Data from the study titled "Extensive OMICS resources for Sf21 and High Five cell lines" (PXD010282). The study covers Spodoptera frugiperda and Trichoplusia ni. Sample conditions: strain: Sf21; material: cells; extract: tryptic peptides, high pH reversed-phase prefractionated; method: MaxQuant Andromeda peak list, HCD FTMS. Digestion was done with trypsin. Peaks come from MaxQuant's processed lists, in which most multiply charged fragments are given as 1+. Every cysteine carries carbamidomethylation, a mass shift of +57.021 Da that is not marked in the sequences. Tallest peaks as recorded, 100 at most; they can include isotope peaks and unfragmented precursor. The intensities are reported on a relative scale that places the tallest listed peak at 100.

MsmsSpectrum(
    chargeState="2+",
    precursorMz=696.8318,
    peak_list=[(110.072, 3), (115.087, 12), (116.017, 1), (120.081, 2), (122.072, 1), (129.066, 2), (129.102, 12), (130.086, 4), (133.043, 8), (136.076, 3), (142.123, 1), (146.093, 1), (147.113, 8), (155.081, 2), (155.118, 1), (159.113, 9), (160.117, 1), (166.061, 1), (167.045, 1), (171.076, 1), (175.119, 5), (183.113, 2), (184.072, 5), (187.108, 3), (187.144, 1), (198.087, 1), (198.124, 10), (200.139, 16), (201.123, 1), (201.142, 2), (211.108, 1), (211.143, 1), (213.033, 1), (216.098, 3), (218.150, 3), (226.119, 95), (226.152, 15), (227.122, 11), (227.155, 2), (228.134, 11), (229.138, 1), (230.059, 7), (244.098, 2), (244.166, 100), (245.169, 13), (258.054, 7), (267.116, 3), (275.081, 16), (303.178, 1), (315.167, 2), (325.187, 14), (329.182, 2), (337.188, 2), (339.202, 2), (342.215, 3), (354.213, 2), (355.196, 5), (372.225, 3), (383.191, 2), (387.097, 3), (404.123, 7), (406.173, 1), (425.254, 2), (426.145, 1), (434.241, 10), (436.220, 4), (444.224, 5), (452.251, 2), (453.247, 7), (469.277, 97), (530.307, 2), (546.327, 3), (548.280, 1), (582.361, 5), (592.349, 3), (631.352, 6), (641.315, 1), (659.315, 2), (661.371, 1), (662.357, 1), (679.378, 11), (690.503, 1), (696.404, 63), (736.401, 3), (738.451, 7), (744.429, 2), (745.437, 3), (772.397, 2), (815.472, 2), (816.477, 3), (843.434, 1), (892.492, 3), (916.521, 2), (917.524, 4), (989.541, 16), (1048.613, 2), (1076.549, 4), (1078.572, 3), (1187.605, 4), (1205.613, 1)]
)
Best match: CNEPGVW[Trp->Kynurenin]SQLAK (40%); or other (60%)
Neutral mass: 1391.649 Da
Annotation: y1 at 147.113 | y2 at 218.150 | y5 at 546.327 | y6 at 736.401 | y8 at 892.492 | y9 at 989.541 | b2 at 275.081 | b3 at 404.123 | y1-H2O at 129.102 | y1-NH3 at 130.086 | y2-H2O at 200.139 | y2-NH3 at 201.123 | b2-NH3 at 258.054 | b3-NH3 at 387.097 | a1 at 133.043 | y2-H2O 13C at 201.142